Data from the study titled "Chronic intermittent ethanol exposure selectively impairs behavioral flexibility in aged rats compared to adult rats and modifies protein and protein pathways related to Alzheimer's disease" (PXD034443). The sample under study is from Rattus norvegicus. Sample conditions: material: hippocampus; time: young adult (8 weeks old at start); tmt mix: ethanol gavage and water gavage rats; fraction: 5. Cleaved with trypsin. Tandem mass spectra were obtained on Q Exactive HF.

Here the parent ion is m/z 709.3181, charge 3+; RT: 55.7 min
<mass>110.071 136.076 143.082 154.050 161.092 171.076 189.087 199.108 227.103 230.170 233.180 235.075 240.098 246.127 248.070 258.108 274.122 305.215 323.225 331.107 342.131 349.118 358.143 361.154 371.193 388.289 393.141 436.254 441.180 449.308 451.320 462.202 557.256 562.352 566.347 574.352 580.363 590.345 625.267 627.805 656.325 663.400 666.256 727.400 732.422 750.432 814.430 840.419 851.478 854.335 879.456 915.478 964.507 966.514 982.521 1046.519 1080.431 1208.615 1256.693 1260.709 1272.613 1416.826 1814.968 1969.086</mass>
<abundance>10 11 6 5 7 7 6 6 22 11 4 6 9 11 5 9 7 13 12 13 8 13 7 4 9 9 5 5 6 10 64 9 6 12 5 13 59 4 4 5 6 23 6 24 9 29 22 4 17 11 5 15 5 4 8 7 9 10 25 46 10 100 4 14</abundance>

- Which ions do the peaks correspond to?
  451.320 (y(1)), 580.363 (y(2)), 727.400 (y(3)), 814.430 (y(4)), 915.478 (y(5)), 1046.519 (y(6)), 1272.613 (y(8)), 189.087 (b(2)), 349.118 (b(3)), 462.202 (b(4)), 625.267 (b(5)), 854.335 (b(7)), 1080.431 (b(9)), 562.352 (y(2)-18), 663.400 (y(3)-64), 750.432 (y(4)-64), 851.478 (y(5)-64), 982.521 (y(6)-64), 1208.615 (y(8)-64), 627.805 (y(8)-18^2), 171.076 (b(2)-18), 331.107 (b(3)-18), 161.092 (a(2)), 342.131 (DPE internal), 358.143 (PEM internal), 361.154 (SC(+57.02)L internal), 393.141 (YND internal), 136.076 (imm Y), 305.215 (cleaved tag)

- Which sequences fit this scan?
  TSC(+57.02)LYNDPEMTSM(+15.99)EK(+304.21) (high)

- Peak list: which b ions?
  b2, b3, b4, b5, b7 and b9.

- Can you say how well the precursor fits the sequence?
  m/z calculated: 709.3186. Resulting error: -0.6 ppm.

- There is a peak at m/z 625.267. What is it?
  m/z 625.267 represents b(5), namely the first 5 residues (TSCLY), charge 1+.